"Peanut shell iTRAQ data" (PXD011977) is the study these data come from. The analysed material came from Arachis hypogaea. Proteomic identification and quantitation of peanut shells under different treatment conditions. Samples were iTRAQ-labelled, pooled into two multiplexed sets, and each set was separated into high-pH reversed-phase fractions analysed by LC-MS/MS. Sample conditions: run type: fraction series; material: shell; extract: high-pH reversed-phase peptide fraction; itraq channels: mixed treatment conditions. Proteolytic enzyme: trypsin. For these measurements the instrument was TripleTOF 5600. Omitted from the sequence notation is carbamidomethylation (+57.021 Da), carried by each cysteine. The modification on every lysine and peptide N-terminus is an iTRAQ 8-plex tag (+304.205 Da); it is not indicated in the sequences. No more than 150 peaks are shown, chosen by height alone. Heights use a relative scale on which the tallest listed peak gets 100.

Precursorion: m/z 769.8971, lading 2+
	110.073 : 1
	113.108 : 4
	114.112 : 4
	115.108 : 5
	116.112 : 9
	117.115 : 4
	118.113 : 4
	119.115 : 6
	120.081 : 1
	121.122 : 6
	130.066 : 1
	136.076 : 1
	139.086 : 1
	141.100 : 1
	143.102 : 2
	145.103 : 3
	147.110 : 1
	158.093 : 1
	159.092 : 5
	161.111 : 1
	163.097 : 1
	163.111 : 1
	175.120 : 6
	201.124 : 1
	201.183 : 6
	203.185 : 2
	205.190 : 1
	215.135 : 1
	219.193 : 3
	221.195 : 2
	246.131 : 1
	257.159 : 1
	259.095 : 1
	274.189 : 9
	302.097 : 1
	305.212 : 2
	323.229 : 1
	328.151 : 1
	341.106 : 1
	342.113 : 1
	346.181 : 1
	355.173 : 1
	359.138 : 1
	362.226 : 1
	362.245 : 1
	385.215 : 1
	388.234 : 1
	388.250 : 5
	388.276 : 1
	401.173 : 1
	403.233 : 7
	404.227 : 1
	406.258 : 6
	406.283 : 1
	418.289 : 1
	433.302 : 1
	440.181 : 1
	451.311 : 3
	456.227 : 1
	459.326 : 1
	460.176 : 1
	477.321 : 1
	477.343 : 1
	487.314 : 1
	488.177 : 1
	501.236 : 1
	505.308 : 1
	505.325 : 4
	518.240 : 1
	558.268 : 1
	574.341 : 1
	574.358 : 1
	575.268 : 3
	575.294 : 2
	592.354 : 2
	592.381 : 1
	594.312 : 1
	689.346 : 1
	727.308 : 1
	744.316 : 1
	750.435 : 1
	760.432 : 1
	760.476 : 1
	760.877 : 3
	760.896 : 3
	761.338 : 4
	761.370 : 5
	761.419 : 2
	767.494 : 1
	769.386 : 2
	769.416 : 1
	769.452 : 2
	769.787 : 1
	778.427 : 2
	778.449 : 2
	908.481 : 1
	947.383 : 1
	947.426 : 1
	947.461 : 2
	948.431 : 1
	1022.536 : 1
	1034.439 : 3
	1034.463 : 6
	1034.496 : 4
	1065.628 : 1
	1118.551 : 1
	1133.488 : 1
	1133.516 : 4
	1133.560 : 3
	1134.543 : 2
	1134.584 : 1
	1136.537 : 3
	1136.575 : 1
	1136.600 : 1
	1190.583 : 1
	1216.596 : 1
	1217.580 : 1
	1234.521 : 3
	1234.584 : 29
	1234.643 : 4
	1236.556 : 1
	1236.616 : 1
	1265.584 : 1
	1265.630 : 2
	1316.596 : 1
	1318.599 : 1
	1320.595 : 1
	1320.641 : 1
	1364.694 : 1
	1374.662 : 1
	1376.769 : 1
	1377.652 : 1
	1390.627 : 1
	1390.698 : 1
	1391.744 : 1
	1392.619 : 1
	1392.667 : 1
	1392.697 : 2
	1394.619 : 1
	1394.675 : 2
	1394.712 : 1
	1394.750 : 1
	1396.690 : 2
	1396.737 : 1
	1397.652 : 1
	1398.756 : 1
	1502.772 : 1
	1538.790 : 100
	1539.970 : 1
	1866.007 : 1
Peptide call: TVSWWGDEVR
Match confidence: almost certain, 99%
Modified residues: only the fixed ones
Elemental formula: C63[13C]7H103N18[15N]O20
Monoisotopic mass: 1537.7832 Da
Precursor mass error: -2.3 ppm
Share of listed intensity explained: 55%
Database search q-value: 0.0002
Observed mass: 1537.780 Da
Order not fixed by the main ion series: G6-D7
Ions assigned: {"113.108": "tag reporter", "114.112": "tag reporter", "115.108": "tag reporter", "116.112": "tag reporter", "117.115": "tag reporter", "118.113": "tag reporter", "119.115": "tag reporter", "121.122": "tag reporter", "158.093": "y1-17", "159.092": "Imm-W", "175.120": "y1", "257.159": "y2-17", "274.189": "y2", "305.212": "tag ion", "359.138": "int(WGD)", "385.215": "y3-18", "403.233": "y3", "406.258": "b1", "477.343": "a2", "487.314": "b2-18", "488.177": "int(WGDE)", "501.236": "y4-17", "505.325": "b2", "558.268": "y9-18^2+", "574.341": "b3-18", "575.268": "y5", "592.354": "b3", "760.432": "b4-18", "760.896": "precursor-18^2+", "761.370": "y6", "778.449": "b4", "947.426": "y7", "1034.463": "y8", "1118.551": "b7-18", "1133.516": "y9", "1136.575": "b7", "1265.630": "b8", "1364.694": "b9", "1538.790": "precursor"}